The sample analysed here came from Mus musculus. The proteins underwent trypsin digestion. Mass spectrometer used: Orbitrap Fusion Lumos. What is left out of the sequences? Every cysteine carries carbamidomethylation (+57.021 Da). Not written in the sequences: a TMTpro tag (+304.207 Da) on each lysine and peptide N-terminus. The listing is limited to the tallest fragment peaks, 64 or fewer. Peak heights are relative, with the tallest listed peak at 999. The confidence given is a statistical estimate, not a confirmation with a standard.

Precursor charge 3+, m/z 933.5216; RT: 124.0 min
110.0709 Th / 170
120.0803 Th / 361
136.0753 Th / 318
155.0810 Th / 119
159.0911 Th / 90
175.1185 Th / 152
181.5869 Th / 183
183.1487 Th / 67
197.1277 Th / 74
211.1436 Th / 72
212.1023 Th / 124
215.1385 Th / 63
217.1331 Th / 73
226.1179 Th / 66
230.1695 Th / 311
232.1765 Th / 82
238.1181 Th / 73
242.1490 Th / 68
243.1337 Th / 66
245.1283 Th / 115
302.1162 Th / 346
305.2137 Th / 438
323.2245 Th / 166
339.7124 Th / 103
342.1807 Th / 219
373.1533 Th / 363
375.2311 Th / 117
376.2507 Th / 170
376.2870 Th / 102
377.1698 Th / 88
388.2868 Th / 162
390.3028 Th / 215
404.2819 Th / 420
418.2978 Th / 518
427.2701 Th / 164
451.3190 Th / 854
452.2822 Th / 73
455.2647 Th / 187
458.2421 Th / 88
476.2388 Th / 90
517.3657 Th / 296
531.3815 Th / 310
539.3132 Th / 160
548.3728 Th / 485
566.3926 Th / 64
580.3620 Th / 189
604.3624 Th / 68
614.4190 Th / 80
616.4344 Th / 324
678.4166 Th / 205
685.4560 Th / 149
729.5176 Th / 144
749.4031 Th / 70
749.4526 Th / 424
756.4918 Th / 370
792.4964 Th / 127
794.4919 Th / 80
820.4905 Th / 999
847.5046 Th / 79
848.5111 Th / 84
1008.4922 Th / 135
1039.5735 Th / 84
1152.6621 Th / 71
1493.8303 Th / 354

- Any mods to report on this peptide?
  Yes, record oxidation on M3 and oxidation on M8.

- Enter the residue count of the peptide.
  20 amino acid residues.

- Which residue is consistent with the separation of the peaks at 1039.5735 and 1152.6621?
  The gap is 113.0886, which matches leucine or isoleucine (L/I), residue mass 113.0841.

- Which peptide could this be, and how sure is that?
  ILM(ox)AAPGM(ox)AIPPFIMNTLEK
Posterior probability: 0.99
Not ruled out: n/a

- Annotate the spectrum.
  120.0803 imm F, 226.1179 internal APG, 302.1162 internal PGM(ox), 305.2137 whole tag, 342.1807 internal PPF, 373.1533 internal APGM(ox), 390.3028 a1, 418.2978 b1, 451.3190 y1, 455.2647 internal IPPF, 531.3815 b2, 580.3620 y2, 614.4190 b3-CH4SO, 678.4166 b3, 685.4560 b4-CH4SO, 749.4526 b4, 756.4918 b5-CH4SO, 792.4964 a5, 794.4919 y4, 820.4905 b5, 1039.5735 y6, 1152.6621 y7, 1493.8303 y10